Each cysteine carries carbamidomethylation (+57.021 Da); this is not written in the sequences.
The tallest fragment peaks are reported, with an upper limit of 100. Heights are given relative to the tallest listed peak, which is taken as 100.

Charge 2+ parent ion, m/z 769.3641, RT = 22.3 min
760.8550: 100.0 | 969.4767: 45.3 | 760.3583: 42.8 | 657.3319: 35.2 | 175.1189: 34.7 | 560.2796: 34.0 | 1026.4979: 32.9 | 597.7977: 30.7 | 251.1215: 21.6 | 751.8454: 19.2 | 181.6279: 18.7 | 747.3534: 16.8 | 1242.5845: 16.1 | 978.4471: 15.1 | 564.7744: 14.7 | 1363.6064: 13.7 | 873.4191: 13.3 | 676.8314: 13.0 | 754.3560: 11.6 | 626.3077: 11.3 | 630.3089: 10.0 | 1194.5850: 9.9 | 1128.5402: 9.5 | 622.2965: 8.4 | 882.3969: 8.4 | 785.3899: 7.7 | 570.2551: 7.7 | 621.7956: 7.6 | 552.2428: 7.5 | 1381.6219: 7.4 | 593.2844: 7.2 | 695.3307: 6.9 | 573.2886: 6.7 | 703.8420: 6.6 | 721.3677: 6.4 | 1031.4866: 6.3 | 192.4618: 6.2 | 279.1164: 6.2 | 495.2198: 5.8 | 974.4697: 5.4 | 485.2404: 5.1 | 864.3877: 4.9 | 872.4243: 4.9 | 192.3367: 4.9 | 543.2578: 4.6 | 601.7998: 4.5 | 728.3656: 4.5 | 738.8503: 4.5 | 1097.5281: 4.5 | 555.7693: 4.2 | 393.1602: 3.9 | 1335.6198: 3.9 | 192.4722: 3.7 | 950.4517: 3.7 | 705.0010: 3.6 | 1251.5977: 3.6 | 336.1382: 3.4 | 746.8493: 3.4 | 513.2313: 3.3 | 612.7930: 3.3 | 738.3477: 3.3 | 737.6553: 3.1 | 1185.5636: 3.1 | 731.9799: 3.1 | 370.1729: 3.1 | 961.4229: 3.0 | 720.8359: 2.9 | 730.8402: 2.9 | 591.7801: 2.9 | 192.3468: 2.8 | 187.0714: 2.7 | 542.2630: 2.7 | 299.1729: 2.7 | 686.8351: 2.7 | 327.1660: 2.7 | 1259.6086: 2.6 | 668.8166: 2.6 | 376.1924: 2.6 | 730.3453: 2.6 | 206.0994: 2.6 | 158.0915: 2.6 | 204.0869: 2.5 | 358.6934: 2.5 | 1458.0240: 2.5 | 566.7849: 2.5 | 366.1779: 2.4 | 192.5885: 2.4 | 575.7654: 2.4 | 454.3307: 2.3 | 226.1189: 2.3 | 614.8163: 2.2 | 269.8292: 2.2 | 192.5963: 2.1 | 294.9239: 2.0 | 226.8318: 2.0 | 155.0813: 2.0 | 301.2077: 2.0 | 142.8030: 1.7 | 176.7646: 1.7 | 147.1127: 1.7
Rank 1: MFGGPGTSSRPSSNR
Probability: 99%
Chemical formula: C62H100N22O22S
Calculated mass: 1536.7103 Da
Matched intensity: 49%
Bond coverage: 7 of 14
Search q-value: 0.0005
Protein: Vimentin (Vim, G3HHR3)
Protein's organism: Cricetulus griseus
Residues the ladder does not order: P5-R10, P11-S12, S13-N14
Peak assignments: 155.0813 -> int GP, 158.0915 -> y1-NH3, 175.1189 -> y1, 251.1215 -> a2, 279.1164 -> b2, 336.1382 -> b3, 376.1924 -> y3, 393.1602 -> b4, 542.2630 -> y5-H2O, 543.2578 -> y5-NH3, 560.2796 -> y5, 564.7744 -> y11-NH3++, 573.2886 -> y11++, 593.2844 -> y12-NH3++, 601.7998 -> y12++, 621.7956 -> y13-NH3++, 622.2965 -> y13-NH3++ 13C, 630.3089 -> y13++, 695.3307 -> y14-NH3++, 703.8420 -> y14++, 760.3583 -> precursor-H2O++, 760.8550 -> precursor-NH3++, 873.4191 -> y8-NH3, 950.4517 -> a10, 961.4229 -> b10-NH3, 974.4697 -> y9-NH3, 978.4471 -> b10, 1031.4866 -> y10-NH3, 1128.5402 -> y11-NH3, 1185.5636 -> y12-NH3, 1242.5845 -> y13-NH3, 1259.6086 -> y13, 1335.6198 -> a14, 1363.6064 -> b14

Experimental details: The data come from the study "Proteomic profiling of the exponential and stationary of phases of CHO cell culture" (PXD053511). The sample was obtained from Cricetulus griseus. Sample conditions: strain: CHO-K1GS (non-antibody producing); material: cell pellet; medium: CD FortiCHO with 4 mM L-glutamine; treatment: cycloheximide before harvest; dose: 100 µg/ml for 5 min; time: 96 h (exponential phase). Proteins were proteolysed with trypsin. Recorded with HCD fragmentation (instrument: Orbitrap Eclipse).